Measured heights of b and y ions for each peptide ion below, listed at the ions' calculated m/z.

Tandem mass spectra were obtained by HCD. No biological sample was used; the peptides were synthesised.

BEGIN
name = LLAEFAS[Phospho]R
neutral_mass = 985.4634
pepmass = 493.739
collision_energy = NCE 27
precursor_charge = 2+
Ion m/z	I(rel)	assignment
175.1190	9	y1
227.1754	93	b2
298.2125	17	b3
342.1173	3	y2
380.6549	1	y6^2
413.1544	3	y3
427.2551	5	b4
437.1969	3	y7^2
560.2228	16	y4
689.2654	11	y5
760.3026	100	y6
873.3866	15	y7
END

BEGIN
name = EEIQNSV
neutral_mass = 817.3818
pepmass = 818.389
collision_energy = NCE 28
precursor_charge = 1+
Ion m/z	I(rel)	assignment
205.1183	16	y2
259.0925	100	b2
319.1612	35	y3
372.1765	56	b3
447.2198	51	y4
500.2351	32	b4
560.3038	18	y5
614.2780	19	b5
701.3101	26	b6
END

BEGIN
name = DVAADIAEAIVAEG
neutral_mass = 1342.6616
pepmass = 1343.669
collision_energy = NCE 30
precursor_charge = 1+
Ion m/z	I(rel)	assignment
215.1026	4	b2
286.1397	24	b3
357.1768	14	b4
472.2038	40	b5
585.2878	61	b6
656.3250	44	b7
785.3676	64	b8
856.4047	100	b9
969.4888	24	b10
1068.5571	8	b11
END

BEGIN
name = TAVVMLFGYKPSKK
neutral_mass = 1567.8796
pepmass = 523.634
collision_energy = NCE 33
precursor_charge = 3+
Ion m/z	I(rel)	assignment
147.1128	20	y1
173.0921	100	b2
272.1605	24	b3
275.2078	3	y2
362.2398	2	y3
371.2289	3	b4
404.2398	3	y7^2
459.2926	38	y4
477.7740	26	y8^2
534.3160	30	y9^2
587.3875	10	y5
599.8363	68	y10^2
604.3308	3	b11^2
649.3705	56	y11^2
698.9047	40	y12^2
734.4232	8	y13^2
750.4509	7	y6
807.4723	37	y7
954.5407	44	y8
1067.6248	20	y9
1198.6653	12	y10
END

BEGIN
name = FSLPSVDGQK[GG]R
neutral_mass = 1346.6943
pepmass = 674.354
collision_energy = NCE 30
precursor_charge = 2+
Ion m/z	I(rel)	assignment
175.1190	4	y1
235.1077	12	b2
408.7198	1	y6^2
417.2568	2	y2
452.2358	2	y7^2
500.7621	100	y8^2
545.3154	1	y3
557.3042	17	y9^2
602.3369	19	y4
717.3638	23	y5
816.4323	12	y6
903.4643	21	y7
1000.5170	81	y8
1113.6011	3	y9
1200.6332	1	y10
END

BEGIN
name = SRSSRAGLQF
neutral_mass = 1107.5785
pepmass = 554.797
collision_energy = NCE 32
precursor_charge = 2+
Ion m/z	I(rel)	assignment
166.0863	100	y1
244.1404	22	b2
287.6564	22	b5^2
294.1448	28	y2
323.1750	6	b6^2
408.2278	33	b8^2
464.2504	17	y4
472.2570	89	b9^2
574.3056	11	b5
691.3886	6	y6
778.4206	17	y7
865.4526	100	y8
END

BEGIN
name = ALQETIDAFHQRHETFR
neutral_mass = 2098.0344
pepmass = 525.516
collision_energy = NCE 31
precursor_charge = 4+
Ion m/z	I(rel)	assignment
175.1190	7	y1
185.1284	18	b2
313.1870	4	b3
370.8566	4	y8^3
419.8794	3	y9^3
423.2350	8	y3
443.5584	16	y10^3
481.9007	24	y11^3
487.2518	13	y7^2
519.5954	20	y12^3
552.2776	3	y4
553.2780	21	y13^3
555.7812	26	y8^2
596.2922	11	y14^3
629.3154	24	y9^2
638.9783	4	y15^3
664.8340	46	y10^2
689.3365	4	y5
722.3475	100	y11^2
778.8895	26	y12^2
829.4133	38	y13^2
893.9346	9	y14^2
END

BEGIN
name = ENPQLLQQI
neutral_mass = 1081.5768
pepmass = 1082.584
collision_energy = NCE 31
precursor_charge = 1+
Ion m/z	I(rel)	assignment
132.1019	5	y1
244.0928	25	b2
260.1605	24	y2
341.1456	7	b3
388.2191	15	y3
469.2041	69	b4
501.3031	9	y4
582.2882	100	b5
614.3872	9	y5
695.3723	64	b6
823.4308	23	b7
839.4985	58	y7
951.4894	12	b8
END

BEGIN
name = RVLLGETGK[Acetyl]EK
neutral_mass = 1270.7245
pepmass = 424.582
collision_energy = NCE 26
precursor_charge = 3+
Ion m/z	I(rel)	assignment
147.1128	7	y1
241.6761	3	b4^2
252.1448	1	y4^2
256.1768	11	b2
270.1868	3	b5^2
276.1554	10	y2
302.6687	19	y5^2
369.2609	100	b3
385.2320	4	b7^2
446.2609	9	y3
482.3449	56	b4
503.2824	67	y4
539.3664	67	b5
604.3301	70	y5
668.4090	48	b6
733.3727	9	y6
790.3941	23	y7
END

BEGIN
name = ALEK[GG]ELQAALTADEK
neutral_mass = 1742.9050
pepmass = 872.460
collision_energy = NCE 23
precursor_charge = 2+
Ion m/z	I(rel)	assignment
147.1128	14	y1
185.1284	15	b2
276.1554	40	y2
391.1823	25	y3
462.2195	30	y4
556.3090	34	b4
563.2672	72	y5
676.3512	51	y6
685.3515	47	b5
715.8779	80	y12^2
747.3883	62	y7
780.3992	100	y13^2
798.4356	59	b6
799.4070	11	b14^2
818.4254	82	y8
836.9412	19	y14^2
926.4942	52	b7
946.4840	73	y9
997.5313	37	b8
1059.5681	79	y10
1068.5684	35	b9
1181.6525	50	b10
1188.6107	79	y11
1282.7002	30	b11
1353.7373	17	b12
1430.7485	15	y12
1468.7642	20	b13
END

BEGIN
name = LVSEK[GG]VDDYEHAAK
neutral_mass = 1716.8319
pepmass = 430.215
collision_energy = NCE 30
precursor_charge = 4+
Ion m/z	I(rel)	assignment
147.1128	45	y1
213.1598	67	b2
213.6266	18	y4^2
218.1499	32	y2
278.1479	10	y5^2
289.1870	49	y3
300.1918	4	b3
359.6796	54	y6^2
417.1931	44	y7^2
426.2459	75	y4
430.5422	4	y10^3
474.7065	82	y8^2
502.5671	27	y12^3
524.2407	58	y9^2
535.5899	4	y13^3
555.2885	67	y5
645.3097	57	y10^2
671.3723	5	b5
709.8309	4	y11^2
718.3519	53	y6
753.3470	21	y12^2
833.3788	43	y7
948.4058	100	y8
1047.4741	36	y9
END